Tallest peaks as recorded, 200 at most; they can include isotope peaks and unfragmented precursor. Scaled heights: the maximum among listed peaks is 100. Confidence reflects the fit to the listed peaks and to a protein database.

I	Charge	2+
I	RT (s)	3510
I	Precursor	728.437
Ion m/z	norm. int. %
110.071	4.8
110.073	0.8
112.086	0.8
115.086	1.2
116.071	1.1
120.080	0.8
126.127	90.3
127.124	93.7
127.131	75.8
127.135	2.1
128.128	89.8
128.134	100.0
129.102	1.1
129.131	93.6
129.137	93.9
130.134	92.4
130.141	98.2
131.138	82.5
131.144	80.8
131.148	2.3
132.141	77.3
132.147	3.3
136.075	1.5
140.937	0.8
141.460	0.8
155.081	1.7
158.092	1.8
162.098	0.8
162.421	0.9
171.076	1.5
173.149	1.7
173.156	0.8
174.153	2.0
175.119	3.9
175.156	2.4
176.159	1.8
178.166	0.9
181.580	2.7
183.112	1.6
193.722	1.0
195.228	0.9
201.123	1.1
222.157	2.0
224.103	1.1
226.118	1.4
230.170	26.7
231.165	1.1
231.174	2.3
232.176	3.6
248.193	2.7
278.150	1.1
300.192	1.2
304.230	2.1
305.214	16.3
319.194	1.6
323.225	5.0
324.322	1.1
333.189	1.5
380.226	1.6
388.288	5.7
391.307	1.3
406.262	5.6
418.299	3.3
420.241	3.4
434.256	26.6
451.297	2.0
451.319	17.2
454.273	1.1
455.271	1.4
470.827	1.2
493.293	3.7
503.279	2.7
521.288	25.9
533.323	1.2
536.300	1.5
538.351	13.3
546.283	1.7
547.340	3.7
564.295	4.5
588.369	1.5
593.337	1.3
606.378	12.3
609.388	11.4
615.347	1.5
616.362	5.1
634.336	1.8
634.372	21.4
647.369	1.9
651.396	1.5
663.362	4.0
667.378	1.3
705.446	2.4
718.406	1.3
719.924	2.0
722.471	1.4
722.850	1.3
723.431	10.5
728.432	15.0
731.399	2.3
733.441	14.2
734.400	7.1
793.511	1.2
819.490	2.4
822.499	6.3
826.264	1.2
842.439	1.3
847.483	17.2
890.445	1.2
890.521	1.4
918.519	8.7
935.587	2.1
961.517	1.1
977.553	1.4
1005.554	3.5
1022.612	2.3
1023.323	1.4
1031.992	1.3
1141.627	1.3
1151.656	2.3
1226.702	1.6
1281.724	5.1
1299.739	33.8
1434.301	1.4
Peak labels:
mz,ion
451.319,y1
538.351,y2
609.388,y3
723.431,y4
822.499,y5
935.587,y6
1022.612,y7
434.256,b1
521.288,b2
634.372,b3
733.441,b4
847.483,b5
918.519,b6
1005.554,b7
503.279,b2-H2O
616.362,b3-H2O
406.262,a1
493.293,a2
606.378,a3
705.446,a4
819.490,a5
890.521,a6
977.553,a7
719.924,parent-NH3++
728.432,parent++
183.112,SI-H2O internal
201.123,SI internal
300.192,SIV internal
305.214,tag ion
126.127,tag reporter
127.124,tag reporter
127.131,tag reporter
127.135,tag reporter
128.128,tag reporter
128.134,tag reporter
129.131,tag reporter
129.137,tag reporter
130.134,tag reporter
130.141,tag reporter
131.138,tag reporter
131.144,tag reporter
131.148,tag reporter
132.141,tag reporter
132.147,tag reporter
Proposed sequence: [+304.2071]-ESIVNASK[+304.2071]
Confidence in the match: 0.99
Bonds covered: 7 of 7
From protein: Copine-8 (Cpne8, Q9DC53)
Residues: 467-474
Protein's organism: Mus musculus
Order taken from the database: none

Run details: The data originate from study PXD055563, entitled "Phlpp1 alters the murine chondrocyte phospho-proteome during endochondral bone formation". The biological material was derived from Mus musculus. The sample: material: chondrocytes; extract: total protein (unenriched); fraction: 05. Digest: trypsin. The instrument in this experiment was Orbitrap Fusion Lumos.